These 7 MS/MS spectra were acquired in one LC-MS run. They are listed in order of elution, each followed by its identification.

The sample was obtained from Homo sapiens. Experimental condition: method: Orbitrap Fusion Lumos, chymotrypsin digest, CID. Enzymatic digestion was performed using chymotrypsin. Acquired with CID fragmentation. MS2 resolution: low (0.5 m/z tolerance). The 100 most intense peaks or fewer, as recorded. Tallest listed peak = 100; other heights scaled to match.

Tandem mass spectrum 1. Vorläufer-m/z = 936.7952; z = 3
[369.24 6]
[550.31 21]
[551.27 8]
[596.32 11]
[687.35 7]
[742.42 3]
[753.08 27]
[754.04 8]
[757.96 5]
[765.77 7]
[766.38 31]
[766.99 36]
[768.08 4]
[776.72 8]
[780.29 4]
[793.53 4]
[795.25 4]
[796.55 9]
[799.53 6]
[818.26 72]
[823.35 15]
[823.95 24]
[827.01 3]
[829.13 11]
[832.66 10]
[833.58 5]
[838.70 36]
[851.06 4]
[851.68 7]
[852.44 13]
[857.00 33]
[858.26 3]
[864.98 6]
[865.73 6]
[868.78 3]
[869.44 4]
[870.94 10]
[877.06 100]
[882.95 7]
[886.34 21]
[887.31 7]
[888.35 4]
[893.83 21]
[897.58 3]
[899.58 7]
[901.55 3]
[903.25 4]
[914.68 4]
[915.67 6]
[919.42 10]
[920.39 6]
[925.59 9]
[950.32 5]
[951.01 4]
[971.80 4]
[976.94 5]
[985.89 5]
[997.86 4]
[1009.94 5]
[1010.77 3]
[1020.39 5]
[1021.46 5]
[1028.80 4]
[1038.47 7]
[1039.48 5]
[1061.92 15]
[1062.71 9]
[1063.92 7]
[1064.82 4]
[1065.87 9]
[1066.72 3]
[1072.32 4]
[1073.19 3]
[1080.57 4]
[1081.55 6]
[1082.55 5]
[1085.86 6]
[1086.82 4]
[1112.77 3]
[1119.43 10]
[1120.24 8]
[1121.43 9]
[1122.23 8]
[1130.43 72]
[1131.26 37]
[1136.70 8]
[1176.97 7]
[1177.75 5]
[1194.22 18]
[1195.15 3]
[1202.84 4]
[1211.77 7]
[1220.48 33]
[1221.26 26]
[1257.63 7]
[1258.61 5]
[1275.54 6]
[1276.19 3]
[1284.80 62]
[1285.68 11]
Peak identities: y5+ = 550.31, y9+ = 1038.47, y13++ = 776.72, y18++ = 1061.92, y19++ = 1119.43, y21++ = 1220.48, b6+ = 687.35, b11+ = 1257.63, b15++ = 886.34, b18++ = 1065.87, b19++ = 1130.43, y5+ 13C = 551.27, y9+ 13C = 1039.48, b11+ 13C = 1258.61
Best candidate: IQKSDDKVTLEERLDKAC(cam)EPGVDY (0.99)
Modifications: carbamidomethylation on C18
Measured neutral mass: 2807.364 Da

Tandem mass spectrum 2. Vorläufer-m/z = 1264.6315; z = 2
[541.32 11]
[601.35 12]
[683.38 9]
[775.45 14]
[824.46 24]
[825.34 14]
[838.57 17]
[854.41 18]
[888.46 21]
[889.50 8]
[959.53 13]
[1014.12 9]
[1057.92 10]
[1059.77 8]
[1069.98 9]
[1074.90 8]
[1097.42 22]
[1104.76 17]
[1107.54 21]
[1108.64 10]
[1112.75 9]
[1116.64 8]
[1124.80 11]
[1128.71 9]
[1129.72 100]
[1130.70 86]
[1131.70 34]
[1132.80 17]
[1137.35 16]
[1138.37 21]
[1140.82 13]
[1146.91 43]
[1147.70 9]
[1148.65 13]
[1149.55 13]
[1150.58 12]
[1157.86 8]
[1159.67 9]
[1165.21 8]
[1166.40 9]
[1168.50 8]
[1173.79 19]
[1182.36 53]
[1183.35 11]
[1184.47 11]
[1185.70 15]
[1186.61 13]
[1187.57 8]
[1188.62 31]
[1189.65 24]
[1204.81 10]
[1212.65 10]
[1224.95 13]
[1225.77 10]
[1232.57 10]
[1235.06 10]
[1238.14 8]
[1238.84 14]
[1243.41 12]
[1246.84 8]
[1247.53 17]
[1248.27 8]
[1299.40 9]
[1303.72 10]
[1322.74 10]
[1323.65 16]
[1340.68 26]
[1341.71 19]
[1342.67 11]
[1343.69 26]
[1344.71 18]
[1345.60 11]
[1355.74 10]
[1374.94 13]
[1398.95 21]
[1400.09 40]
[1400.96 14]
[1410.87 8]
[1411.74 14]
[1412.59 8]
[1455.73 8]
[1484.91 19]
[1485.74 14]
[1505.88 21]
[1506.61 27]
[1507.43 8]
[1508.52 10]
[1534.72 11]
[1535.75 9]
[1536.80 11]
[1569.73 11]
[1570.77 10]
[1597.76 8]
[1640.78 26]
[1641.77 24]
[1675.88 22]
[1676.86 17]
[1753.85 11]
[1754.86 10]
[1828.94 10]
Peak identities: y6+ = 683.38, y11+ = 1212.65, y12+ = 1340.68, y13+ = 1455.73, y14+ = 1569.73, y15+ = 1640.78, y16+ = 1753.85, y21++ = 1140.82, b7+ = 775.45, b8+ = 888.46, b9+ = 959.53, b11+ = 1188.62, b21++ = 1146.91, b22++ = 1182.36, y12-NH3+ = 1323.65, b13-H2O+ = 1355.74, b17-NH3+ = 1828.94, b8+ 13C = 889.50, b11+ 13C = 1189.65, y12+ 13C = 1341.71, y14+ 13C = 1570.77, y15+ 13C = 1641.77, y16+ 13C = 1754.86
Best candidate: (pyro)-QHGKVEIIANDQGNRTTPSYVAF (0.99)
Modifications: cyclisation to pyroglutamate on the N-terminus
Measured neutral mass: 2527.248 Da

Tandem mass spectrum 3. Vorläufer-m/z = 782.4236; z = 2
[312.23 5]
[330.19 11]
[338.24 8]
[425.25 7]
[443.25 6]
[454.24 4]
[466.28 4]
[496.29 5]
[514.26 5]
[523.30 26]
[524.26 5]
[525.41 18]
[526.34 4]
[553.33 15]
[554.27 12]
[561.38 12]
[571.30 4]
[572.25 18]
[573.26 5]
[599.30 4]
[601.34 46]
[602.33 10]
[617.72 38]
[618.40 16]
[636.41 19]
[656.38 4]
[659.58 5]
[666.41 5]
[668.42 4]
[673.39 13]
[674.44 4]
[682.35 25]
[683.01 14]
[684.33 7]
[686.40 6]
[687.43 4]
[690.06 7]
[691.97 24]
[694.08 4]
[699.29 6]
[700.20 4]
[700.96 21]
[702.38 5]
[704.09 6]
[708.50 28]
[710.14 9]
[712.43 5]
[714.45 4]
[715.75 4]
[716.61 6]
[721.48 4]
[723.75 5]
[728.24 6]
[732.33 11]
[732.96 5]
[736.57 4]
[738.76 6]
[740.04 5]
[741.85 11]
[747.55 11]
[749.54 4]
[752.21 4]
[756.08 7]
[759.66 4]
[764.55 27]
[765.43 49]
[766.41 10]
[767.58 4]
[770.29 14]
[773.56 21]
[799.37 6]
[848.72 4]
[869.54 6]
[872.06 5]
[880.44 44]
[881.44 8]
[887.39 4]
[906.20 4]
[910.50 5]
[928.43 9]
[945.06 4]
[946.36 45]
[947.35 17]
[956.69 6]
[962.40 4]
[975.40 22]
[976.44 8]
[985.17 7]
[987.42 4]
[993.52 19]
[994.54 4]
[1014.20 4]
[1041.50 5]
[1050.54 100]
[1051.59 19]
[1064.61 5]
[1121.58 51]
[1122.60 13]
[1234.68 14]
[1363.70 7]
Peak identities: y2+ = 338.24, y3+ = 466.28, y4+ = 523.30, y5+ = 636.41, y6+ = 765.43, y7+ = 880.44, y8+ = 993.52, y9+ = 1050.54, y10+ = 1121.58, y10++ = 561.38, y11+ = 1234.68, y11++ = 617.72, y12+ = 1363.70, y12++ = 682.35, b3+ = 330.19, b4+ = 443.25, b5+ = 514.26, b6+ = 571.30, b7+ = 684.33, b8+ = 799.37, b9+ = 928.43, b10+ = 1041.50, b13++ = 691.97, y5-H2O+ = 618.40, y12-H2O++ = 673.39, b3-H2O+ = 312.23, b4-H2O+ = 425.25, b5-H2O+ = 496.29, b6-H2O+ = 553.33, b7-H2O+ = 666.41, b9-H2O+ = 910.50, a7+ = 656.38, precursor-H2O++ = 773.56, y4+ 13C = 524.26, y6+ 13C = 766.41, y7+ 13C = 881.44, y8+ 13C = 994.54, y9+ 13C = 1051.59, y10+ 13C = 1122.60
Best candidate: SLELAGLDEIGKRY (0.99)
Modifications: none
Measured neutral mass: 1562.833 Da

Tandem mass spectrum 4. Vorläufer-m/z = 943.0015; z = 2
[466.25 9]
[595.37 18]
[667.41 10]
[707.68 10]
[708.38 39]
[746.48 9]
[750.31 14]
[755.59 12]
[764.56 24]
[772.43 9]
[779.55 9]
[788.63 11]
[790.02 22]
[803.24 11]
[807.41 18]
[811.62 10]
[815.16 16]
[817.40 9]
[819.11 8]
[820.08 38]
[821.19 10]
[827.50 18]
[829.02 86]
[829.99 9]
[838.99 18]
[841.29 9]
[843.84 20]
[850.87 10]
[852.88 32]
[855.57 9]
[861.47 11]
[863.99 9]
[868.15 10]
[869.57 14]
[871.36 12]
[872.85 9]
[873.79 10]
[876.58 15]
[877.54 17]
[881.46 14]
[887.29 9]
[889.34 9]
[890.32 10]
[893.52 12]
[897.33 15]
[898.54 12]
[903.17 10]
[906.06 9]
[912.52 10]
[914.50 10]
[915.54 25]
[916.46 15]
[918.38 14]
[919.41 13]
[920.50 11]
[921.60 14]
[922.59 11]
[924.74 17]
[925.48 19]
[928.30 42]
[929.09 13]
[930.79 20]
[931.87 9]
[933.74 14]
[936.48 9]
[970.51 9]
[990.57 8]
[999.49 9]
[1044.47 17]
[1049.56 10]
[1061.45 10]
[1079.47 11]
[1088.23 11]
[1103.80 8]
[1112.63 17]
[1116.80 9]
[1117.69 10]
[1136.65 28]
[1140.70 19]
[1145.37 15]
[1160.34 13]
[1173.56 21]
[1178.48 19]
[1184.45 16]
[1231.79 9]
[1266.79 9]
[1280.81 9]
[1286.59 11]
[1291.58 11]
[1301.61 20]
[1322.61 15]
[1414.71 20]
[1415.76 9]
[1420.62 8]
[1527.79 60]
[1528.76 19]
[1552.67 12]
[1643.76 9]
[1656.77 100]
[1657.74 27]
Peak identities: y9+ = 970.51, y10+ = 1117.69, y15+ = 1643.76, b6+ = 667.41, b8+ = 915.54, b9+ = 1044.47, b10+ = 1173.56, b12+ = 1301.61, b13+ = 1414.71, b14+ = 1527.79, b15+ = 1656.77, b15++ = 829.02, b7-H2O+ = 750.31, b15-H2O++ = 820.08, b8+ 13C = 916.46, b13+ 13C = 1415.76, b15+ 13C = 1657.74
Best candidate: KLPDNVTFEEGALIEPL (0.99)
Modifications: none
Measured neutral mass: 1883.988 Da

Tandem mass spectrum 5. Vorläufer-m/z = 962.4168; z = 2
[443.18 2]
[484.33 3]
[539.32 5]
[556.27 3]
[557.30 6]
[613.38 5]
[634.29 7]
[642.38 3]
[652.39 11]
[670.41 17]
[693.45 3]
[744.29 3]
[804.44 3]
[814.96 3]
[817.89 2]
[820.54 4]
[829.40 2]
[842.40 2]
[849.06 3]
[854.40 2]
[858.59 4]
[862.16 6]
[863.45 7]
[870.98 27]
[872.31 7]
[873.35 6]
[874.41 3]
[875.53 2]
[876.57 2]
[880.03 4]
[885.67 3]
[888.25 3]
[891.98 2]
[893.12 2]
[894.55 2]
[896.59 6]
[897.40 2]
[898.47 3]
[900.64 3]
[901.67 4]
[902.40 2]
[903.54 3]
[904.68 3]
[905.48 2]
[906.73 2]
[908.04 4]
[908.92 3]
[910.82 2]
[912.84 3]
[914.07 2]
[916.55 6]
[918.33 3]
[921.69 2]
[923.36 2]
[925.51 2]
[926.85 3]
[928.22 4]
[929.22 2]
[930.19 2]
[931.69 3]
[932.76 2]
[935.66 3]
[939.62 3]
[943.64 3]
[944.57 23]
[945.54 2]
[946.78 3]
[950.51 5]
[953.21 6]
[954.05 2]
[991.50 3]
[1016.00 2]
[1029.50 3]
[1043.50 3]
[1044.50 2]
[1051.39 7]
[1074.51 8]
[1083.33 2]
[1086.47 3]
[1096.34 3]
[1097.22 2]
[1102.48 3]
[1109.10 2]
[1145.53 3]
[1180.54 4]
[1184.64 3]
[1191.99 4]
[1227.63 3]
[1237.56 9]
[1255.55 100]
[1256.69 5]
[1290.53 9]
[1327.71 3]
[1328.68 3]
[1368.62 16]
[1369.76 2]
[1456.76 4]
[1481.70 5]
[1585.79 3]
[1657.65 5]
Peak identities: y5+ = 634.29, y7+ = 804.44, y9+ = 1051.39, y10+ = 1180.54, y12+ = 1368.62, y13+ = 1481.70, b4+ = 443.18, b5+ = 556.27, b6+ = 613.38, b7+ = 744.29, b12+ = 1290.53, b15+ = 1657.65, b5-NH3+ = 539.32, b10-H2O+ = 1102.48, b16-H2O++ = 870.98, y12+ 13C = 1369.76
Best candidate: (pyro)-QPSFLGMESC(cam)GIHETTF (0.99)
Modifications: cyclisation to pyroglutamate on the N-terminus and carbamidomethylation on C10
Measured neutral mass: 1922.819 Da

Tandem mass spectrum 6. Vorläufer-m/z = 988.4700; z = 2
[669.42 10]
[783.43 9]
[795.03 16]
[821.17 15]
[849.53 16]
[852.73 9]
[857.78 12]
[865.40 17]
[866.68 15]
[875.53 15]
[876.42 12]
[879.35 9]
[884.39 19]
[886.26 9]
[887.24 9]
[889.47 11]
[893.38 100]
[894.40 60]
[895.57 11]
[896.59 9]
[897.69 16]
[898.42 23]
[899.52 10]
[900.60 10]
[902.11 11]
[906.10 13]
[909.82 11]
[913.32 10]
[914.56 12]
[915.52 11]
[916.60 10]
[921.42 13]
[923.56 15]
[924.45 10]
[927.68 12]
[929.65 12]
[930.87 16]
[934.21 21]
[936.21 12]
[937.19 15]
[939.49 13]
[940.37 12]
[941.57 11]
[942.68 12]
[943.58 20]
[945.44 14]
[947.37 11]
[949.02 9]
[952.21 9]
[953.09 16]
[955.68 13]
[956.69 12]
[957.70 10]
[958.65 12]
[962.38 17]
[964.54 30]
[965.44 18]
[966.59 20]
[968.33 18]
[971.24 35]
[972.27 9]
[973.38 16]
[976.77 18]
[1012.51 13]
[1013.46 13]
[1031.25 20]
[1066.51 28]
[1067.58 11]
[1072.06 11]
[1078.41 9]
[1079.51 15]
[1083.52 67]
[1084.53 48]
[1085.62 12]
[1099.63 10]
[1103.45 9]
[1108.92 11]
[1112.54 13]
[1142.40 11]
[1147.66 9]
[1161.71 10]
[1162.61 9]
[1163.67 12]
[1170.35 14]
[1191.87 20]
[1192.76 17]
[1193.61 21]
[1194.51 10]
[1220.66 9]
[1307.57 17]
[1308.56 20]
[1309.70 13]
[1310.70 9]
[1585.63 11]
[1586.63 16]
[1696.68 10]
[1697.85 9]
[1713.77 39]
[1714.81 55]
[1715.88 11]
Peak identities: y7+ = 893.38, y8+ = 964.54, y9+ = 1078.41, y10+ = 1193.61, y11+ = 1307.57, b6+ = 669.42, b7+ = 783.43, b8+ = 898.42, b9+ = 1012.51, b10+ = 1083.52, b14+ = 1585.63, b15+ = 1713.77, y8-NH3+ = 947.37, b10-NH3+ = 1066.51, y7+ 13C = 894.40, b8+ 13C = 899.52, y8+ 13C = 965.44, b10-NH3+ 13C = 1067.58, b10+ 13C = 1084.53, y10+ 13C = 1194.51
Best candidate: IEVLDVNDNAPEFEQPF (0.99)
Modifications: none
Measured neutral mass: 1974.925 Da

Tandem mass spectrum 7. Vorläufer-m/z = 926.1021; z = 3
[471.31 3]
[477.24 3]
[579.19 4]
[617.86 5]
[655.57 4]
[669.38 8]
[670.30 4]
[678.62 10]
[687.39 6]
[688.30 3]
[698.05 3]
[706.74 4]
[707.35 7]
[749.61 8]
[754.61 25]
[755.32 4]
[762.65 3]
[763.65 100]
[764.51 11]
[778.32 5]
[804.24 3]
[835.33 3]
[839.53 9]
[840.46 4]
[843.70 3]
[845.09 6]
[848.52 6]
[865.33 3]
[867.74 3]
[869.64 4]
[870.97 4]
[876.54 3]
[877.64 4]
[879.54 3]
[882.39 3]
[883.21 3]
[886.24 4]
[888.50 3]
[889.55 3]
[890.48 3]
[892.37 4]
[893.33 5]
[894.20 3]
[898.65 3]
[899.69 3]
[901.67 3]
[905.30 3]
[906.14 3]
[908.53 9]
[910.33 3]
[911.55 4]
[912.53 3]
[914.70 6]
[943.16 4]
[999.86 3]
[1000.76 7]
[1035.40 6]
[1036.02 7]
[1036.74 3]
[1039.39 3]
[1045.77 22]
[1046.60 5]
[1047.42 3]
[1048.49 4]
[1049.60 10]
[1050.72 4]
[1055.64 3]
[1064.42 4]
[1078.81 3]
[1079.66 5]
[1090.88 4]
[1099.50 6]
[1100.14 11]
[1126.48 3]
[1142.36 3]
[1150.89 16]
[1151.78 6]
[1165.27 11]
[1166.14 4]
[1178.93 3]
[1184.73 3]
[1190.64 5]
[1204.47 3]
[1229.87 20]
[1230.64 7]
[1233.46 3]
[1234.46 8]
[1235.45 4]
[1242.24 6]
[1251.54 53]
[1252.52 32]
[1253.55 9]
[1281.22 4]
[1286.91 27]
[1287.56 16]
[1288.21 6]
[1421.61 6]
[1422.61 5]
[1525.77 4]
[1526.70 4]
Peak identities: y4+ = 579.19, y6+ = 707.35, y7+ = 778.32, y8+ = 892.37, y9+ = 1039.39, y11+ = 1251.54, y13+ = 1421.61, y19++ = 1045.77, y21++ = 1150.89, b4+ = 477.24, b6+ = 687.39, b12++ = 678.62, b14+ = 1525.77, b14++ = 763.65, b22++ = 1165.27, b23++ = 1229.87, b24++ = 1286.91, y11-NH3+ = 1234.46, b14-H2O++ = 754.61, b6+ 13C = 688.30, y11-NH3+ 13C = 1235.45, y11+ 13C = 1252.52, y13+ 13C = 1422.61, b14+ 13C = 1526.70
Best candidate: DTPYPLPKSDQIGLPDFNAGAMENW (0.99)
Modifications: none
Measured neutral mass: 2775.284 Da